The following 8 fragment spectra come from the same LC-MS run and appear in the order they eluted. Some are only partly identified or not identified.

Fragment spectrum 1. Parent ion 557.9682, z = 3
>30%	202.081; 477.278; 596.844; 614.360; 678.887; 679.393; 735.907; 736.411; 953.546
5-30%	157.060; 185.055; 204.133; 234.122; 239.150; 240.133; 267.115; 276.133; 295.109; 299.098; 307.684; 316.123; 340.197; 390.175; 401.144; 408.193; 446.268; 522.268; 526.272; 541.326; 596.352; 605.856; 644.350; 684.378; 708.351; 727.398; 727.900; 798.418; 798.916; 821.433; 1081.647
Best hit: SNNFQKPK[GG]PAK[GG]GK
Reliability: high, 85%
Close rivals: something else - very low, 15%
Modifications: a diglycine remnant of ubiquitin on K8 and a diglycine remnant of ubiquitin on K11 | Molecular formula: C72H118N24O22 | Theoretical neutral mass: 1670.8853 Da | Explained intensity: 77%
Annotation: 204.133 y(2)+; 446.268 y(3)+; 614.360 y(5)+; 307.684 y(5)++; 953.546 y(7)+; 477.278 y(7)++; 1081.647 y(8)+; 541.326 y(8)++; 678.887 y(10)++; 735.907 y(11)++; 202.081 b(2)+; 316.123 b(3)+; 596.844 y(9)-NH3++; 727.398 y(11)-NH3++; 185.055 b(2)-NH3+; 299.098 b(3)-NH3+; 276.133 int FQ; 340.197 int PK[GG]; 390.175 int NFQ; 596.352 int QKPK[GG]; 679.393 y(10)++ M+1; 727.900 y(11)-NH3++ M+1; 736.411 y(11)++ M+1

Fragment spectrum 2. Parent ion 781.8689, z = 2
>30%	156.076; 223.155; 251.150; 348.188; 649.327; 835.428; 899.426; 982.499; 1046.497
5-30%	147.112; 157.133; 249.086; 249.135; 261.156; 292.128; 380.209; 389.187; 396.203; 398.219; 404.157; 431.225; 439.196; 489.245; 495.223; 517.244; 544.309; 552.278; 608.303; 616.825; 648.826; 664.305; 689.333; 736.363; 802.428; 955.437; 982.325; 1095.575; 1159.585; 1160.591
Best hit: SYH[Oxidation]IFYQIM[Oxidation]SNK
Reliability: very low, 30%
Close rivals: something else - moderate, 70%
Annotation: 147.112 y(1)+; 261.156 y(2)+; 348.188 y(3)+; 495.223 y(4)+; 608.303 y(5)+; 736.363 y(6)+; 899.426 y(7)+; 1046.497 y(8)+; 1159.585 y(9)+; 404.157 b(3)+; 517.244 b(4)+; 664.305 b(5)+; 955.437 b(7)+; 431.225 y(4)-CH4SO+; 544.309 y(5)-CH4SO+; 835.428 y(7)-CH4SO+; 982.499 y(8)-CH4SO+; 489.245 a(4)+; 389.187 int QIM[Oxidation]; 439.196 int FYQ; 1160.591 y(9)+ M+1

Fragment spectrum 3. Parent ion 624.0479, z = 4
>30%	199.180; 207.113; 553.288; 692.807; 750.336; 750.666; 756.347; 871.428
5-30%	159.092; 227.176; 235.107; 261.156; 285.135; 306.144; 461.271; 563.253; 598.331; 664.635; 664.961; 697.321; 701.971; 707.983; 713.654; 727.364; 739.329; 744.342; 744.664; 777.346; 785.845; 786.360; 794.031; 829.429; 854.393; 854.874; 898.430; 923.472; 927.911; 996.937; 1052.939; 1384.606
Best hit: LIQFHFHWGSSD[Dehydrated]GQGSEHTVNK
Reliability: low, 40%
Close rivals: LIQFHFHWGSS[Dehydrated]DGQGSEHTVNK - very low, 25%; LIQFHFHWGS[Dehydrated]SDGQGSEHTVNK - very low, 25%; something else - very low, 10%
The fragments leave the site open.
Annotation under the best match: 261.156 y(2)+; 461.271 y(4)+; 598.331 y(5)+; 727.364 y(6)+; 871.428 y(8)+; 1384.606 y(14)+; 692.807 y(14)++; 785.845 y(15)++; 927.911 y(17)++; 664.635 y(18)+++; 713.654 y(19)+++; 756.347 y(20)+++; 794.031 y(21)+++; 227.176 b(2)+; 777.346 y(15)-NH3++; 739.329 b(13)-NH3++; 199.180 a(2)+; 285.135 int FH; 159.092 Imm-W

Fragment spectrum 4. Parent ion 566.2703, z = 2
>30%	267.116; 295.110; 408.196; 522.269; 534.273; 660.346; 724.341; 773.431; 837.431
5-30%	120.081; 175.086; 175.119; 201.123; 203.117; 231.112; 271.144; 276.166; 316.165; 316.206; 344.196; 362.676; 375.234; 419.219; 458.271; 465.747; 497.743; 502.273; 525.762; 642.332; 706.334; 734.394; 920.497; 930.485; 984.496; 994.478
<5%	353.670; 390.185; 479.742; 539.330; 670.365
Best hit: M[Oxidation]FLW[Dioxidation]MVTR
Reliability: low, 60%
Close rivals: M[Oxidation]FLWM[Dioxidation]VTR - very low, 25%
The fragments leave the site open.
Annotation under the best match: 175.119 y(1)+; 276.166 y(2)+; 375.234 y(3)+; 724.341 y(5)+; 362.676 y(5)++; 837.431 y(6)+; 419.219 y(6)++; 984.496 y(7)+; 295.110 b(2)+; 408.196 b(3)+; 706.334 y(5)-H2O+; 353.670 y(5)-H2O++; 231.112 b(2)-CH4SO+; 344.196 b(3)-CH4SO+; 390.185 b(3)-H2O+; 267.116 a(2)+; 534.273 p-CH4SO++; 201.123 int VT; 120.081 Imm-F

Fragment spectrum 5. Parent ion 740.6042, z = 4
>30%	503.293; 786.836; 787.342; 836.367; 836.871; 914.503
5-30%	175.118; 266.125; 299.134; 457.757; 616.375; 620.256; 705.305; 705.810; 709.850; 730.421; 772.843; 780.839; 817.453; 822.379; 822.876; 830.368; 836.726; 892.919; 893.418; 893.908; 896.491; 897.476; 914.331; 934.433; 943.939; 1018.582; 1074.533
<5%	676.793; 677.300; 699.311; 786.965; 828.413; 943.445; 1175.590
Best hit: AGHP[Oxidation]FM[Oxidation]WNEHLGYVLTC[Carbamidomethyl]PSNLGTGLR
Reliability: very low, 35%
Close rivals: AGHPFM[Oxidation]W[Oxidation]NEHLGYVLTC[Carbamidomethyl]PSNLGTGLR - very low, 25%; AGHP[Oxidation]FMW[Oxidation]NEHLGYVLTC[Carbamidomethyl]PSNLGTGLR - very low, 5%; something else - very low, 35%
The fragments leave the site open.
Annotation under the best match: 175.118 y(1)+; 503.293 y(5)+; 616.375 y(6)+; 730.421 y(7)+; 817.453 y(8)+; 914.503 y(9)+; 457.757 y(9)++; 1074.533 y(10)+; 1175.590 y(11)+; 266.125 b(3)+; 620.256 b(10)++; 676.793 b(11)++; 705.305 b(12)++; 786.836 b(13)++; 836.367 b(14)++; 892.919 b(15)++; 943.445 b(16)++; 896.491 y(9)-H2O+; 897.476 y(9)-NH3+; 934.433 b(16)-H2O++; 299.134 int PSN; 677.300 b(11)++ M+1; 705.810 b(12)++ M+1; 787.342 b(13)++ M+1; 836.871 b(14)++ M+1; 893.418 b(15)++ M+1; 943.939 b(16)++ M+1

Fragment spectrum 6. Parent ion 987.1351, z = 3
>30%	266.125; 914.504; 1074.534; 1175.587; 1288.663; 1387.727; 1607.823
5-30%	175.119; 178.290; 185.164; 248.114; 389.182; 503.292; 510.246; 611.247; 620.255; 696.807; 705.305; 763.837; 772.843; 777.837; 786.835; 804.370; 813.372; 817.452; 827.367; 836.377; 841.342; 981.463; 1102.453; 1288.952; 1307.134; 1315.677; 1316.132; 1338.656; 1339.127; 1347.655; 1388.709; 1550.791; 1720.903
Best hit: AGHPFMW[Dioxidation]NEHLGYVLTC[Carbamidomethyl]PSNLGTGLR
Reliability: moderate, 75%
Close rivals: AGHPFM[Dioxidation]WNEHLGYVLTC[Carbamidomethyl]PSNLGTGLR - very low, 10%; something else - very low, 15%
The fragments leave the site open.
Annotation under the best match: 175.119 y(1)+; 503.292 y(5)+; 817.452 y(8)+; 914.504 y(9)+; 1074.534 y(10)+; 1175.587 y(11)+; 1288.663 y(12)+; 1387.727 y(13)+; 1550.791 y(14)+; 1607.823 y(15)+; 1720.903 y(16)+; 1347.655 y(23)++; 266.125 b(3)+; 510.246 b(5)+; 1102.453 b(9)+; 620.255 b(10)++; 705.305 b(12)++; 786.835 b(13)++; 836.377 b(14)++; 1338.656 y(23)-H2O++; 1339.127 y(23)-NH3++; 248.114 b(3)-H2O+; 841.342 b(7)-H2O+; 611.247 b(10)-H2O++; 777.837 b(13)-H2O++; 827.367 b(14)-H2O++; 981.463 p-NH3+++

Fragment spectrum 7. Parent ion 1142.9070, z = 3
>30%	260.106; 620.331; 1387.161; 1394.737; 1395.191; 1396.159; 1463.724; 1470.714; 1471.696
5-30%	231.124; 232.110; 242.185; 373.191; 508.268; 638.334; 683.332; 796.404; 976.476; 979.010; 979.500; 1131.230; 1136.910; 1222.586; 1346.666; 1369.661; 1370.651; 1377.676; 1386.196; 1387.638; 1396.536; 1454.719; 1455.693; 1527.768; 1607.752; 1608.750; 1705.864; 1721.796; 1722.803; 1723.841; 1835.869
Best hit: C[Carbamidomethyl]VIKHPNGTQETILLN[Deamidated]HTFNETQIEWFR
Reliability: high, 85%
Close rivals: something else - very low, 15%
Modifications: carbamidomethylation on C1 and deamidation on N16 | Molecular formula: C153H232N42O46S | Theoretical neutral mass: 3425.6827 Da | Explained intensity: 69%
Annotation: 508.268 y(3)+; 979.500 y(7)+; 1222.586 y(9)+; 1369.661 y(10)+; 1470.714 y(11)+; 1607.752 y(12)+; 1722.803 y(13)+; 1835.869 y(14)+; 1346.666 y(22)++; 1395.191 y(23)++; 1463.724 y(24)++; 1527.768 y(25)++; 260.106 b(2)+; 373.191 b(3)+; 638.334 b(5)+; 683.332 b(12)++; 796.404 b(14)++; 979.010 b(17)++; 1386.196 y(23)-H2O++; 1454.719 y(24)-H2O++; 620.331 b(5)-H2O+; 1387.161 b(24)-NH3++; 232.110 a(2)+; 1136.910 p-H2O+++; 242.185 int IK; 1608.750 y(12)+ M+1

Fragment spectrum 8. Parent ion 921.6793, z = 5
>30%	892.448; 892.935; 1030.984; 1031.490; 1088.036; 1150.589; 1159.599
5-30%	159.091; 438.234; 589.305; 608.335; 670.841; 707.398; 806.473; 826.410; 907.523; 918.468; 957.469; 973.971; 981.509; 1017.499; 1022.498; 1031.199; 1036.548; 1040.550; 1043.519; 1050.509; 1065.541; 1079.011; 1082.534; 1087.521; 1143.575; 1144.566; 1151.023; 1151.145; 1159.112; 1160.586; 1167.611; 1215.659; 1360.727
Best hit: QEAHFSLVHYAGTVDYNILGWLQKNK[GG]DPLNETVVGLYQK via the M+2 peak
Reliability: very low, 30%
Close rivals: QEAHFSLVHYAGTVDYNILGWLQK[GG]NKDPLNETVVGLYQK via the M+2 peak - very low, 25%; something else - low, 45%
The fragments leave the site open.
Annotation under the best match: 438.234 y(3)+; 608.335 y(5)+; 707.398 y(6)+; 806.473 y(7)+; 907.523 y(8)+; 1036.548 y(9)+; 1150.589 y(10)+; 1360.727 y(12)+; 1031.490 b(9)-H2O+; 159.091 Imm-W

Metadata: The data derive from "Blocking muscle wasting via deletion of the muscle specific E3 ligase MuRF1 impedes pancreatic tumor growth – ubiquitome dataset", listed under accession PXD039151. Taxon: Mus musculus. Conditions of this sample: material: tibialis anterior muscle (pooled); extract: diGly (K-ε-GG) ubiquitin remnant peptide enrichment. Digest: trypsin. Peptides were fragmented with HCD and the spectra were recorded on Orbitrap Fusion Lumos.